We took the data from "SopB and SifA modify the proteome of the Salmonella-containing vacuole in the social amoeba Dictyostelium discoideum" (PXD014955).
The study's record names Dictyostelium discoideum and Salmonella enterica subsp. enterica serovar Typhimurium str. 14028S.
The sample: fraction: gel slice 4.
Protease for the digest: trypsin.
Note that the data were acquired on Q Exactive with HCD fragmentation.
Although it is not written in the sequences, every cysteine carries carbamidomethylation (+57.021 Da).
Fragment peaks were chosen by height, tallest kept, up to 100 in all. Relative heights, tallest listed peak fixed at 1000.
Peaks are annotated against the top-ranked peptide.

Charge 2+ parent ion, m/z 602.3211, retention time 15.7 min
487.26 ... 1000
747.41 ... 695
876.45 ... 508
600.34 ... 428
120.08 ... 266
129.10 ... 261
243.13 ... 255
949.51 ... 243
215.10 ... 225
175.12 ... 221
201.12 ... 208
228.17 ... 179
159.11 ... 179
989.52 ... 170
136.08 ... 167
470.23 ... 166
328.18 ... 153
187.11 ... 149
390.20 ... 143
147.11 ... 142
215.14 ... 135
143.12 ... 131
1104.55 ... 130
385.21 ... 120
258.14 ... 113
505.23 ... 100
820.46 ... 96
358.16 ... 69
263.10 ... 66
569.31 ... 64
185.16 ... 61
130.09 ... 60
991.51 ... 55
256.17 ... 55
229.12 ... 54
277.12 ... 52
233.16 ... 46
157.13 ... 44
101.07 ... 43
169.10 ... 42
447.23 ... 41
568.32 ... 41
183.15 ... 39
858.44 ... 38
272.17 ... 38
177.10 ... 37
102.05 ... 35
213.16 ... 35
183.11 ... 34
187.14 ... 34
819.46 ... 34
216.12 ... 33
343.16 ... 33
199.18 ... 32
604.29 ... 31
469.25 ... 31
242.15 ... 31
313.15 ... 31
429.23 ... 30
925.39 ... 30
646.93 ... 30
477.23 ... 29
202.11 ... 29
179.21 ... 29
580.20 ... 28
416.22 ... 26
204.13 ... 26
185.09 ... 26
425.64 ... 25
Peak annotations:
175.12 y(1)
487.26 y(4)
600.34 y(5)
747.41 y(6)
876.45 y(7)
989.52 y(8)
215.10 b(2)
328.18 b(3)
604.29 b(5)
469.25 y(4)-H2O
470.23 y(4)-NH3
858.44 y(7)-H2O
187.11 a(2)
201.12 internal DI-CO
215.14 internal IE-CO
229.12 internal DI
243.13 internal IE
277.12 internal EF
313.15 internal PTN
390.20 internal IEF
505.23 internal DIEF
102.05 Imm-E
120.08 Imm-F
Candidate sequences: {"VDIEFLPTNR": "99%"}
Calculated mass: 1202.6295 Da; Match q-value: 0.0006; Taxon: Dictyostelium discoideum; Neutral mass: 1202.628 Da; Residues whose order the peaks leave open: V1-D2, P7-N9